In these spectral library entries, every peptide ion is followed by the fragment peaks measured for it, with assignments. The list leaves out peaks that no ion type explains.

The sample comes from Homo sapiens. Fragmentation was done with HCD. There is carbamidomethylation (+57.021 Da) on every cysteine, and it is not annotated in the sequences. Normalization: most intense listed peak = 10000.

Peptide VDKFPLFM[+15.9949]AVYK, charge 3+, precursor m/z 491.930
```
- 120.081 | 10000 [imm F];
- 129.102 | 7651 [y1-H2O];
- 130.086 | 1400 [y1-NH3];
- 136.075 | 3586 [imm Y];
- 147.113 | 3003 [y1];
- 183.149 | 1149 [int(PL-CO)];
- 187.107 | 1106 [a2];
- 211.143 | 830 [int(PL)];
- 219.079 | 867 [int(M[+15.9949]A)];
- 244.129 | 2067 [int(DK)];
- 310.175 | 3403 [y2];
- 318.147 | 785 [int(M[+15.9949]AV)];
- 366.147 | 1118 [int(FM[+15.9949]A)];
- 391.196 | 2590 [int(DKF)];
- 409.246 | 1027 [y3];
- 472.255 | 994 [b4-H2O];
- 480.283 | 1860 [y4];
- 490.265 | 2008 [b4];
- 563.318 | 1575 [y5-CH4SO];
- 587.316 | 982 [b5];
- 627.314 | 1605 [y5];
- 675.349 | 721 [int(PLFM[+15.9949]AV)];
- 700.399 | 1021 [b6];
- 710.386 | 1840 [y6-CH4SO];
- 774.384 | 2343 [y6];
- 920.521 | 2097 [y8-CH4SO];
- 984.520 | 2605 [y8]
```
ID confidence: 0.99

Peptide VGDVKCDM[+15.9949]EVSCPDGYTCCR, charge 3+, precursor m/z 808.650
```
- 129.101 | 1650 [a2];
- 133.043 | 2676 [imm C(cam)];
- 175.118 | 690 [y1];
- 185.092 | 517 [int(PD-CO)];
- 213.086 | 502 [int(PD)];
- 248.069 | 601 [int(SC)];
- 272.123 | 1591 [b3];
- 514.697 | 2776 [y8^2];
- 525.711 | 2664 [b9^2];
- 575.250 | 665 [b10^2];
- 594.716 | 1736 [y9^2];
- 596.226 | 1915 [y4];
- 759.279 | 511 [y5];
- 816.311 | 4023 [y6];
- 931.333 | 1991 [y7];
- 1028.389 | 10000 [y8];
- 1050.417 | 2600 [b9];
- 1188.425 | 1473 [y9];
- 1275.439 | 2297 [y10]
```
ID confidence: 0.99

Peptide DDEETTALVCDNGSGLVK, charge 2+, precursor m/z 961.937
```
- 130.086 | 1083 [y1-NH3];
- 147.113 | 2040 [y1];
- 231.061 | 2417 [b2];
- 245.076 | 1511 [int(DE)];
- 246.181 | 1257 [y2];
- 259.092 | 2031 [int(EE)];
- 360.103 | 3064 [b3];
- 374.118 | 968 [int(DEE)];
- 416.286 | 1233 [y4];
- 489.145 | 2129 [b4];
- 560.339 | 1283 [y6];
- 572.183 | 1222 [b5-H2O];
- 590.192 | 1211 [b5];
- 673.228 | 1780 [b6-H2O];
- 674.382 | 2029 [y7];
- 744.267 | 3276 [b7-H2O];
- 762.277 | 1691 [b7];
- 789.408 | 2035 [y8];
- 857.349 | 1130 [b8-H2O];
- 875.360 | 1338 [b8];
- 949.439 | 10000 [y9];
- 1048.507 | 8560 [y10];
- 1161.591 | 6416 [y11];
- 1232.628 | 3940 [y12];
- 1333.676 | 2463 [y13];
- 1434.725 | 1406 [y14]
```
ID confidence: 0.99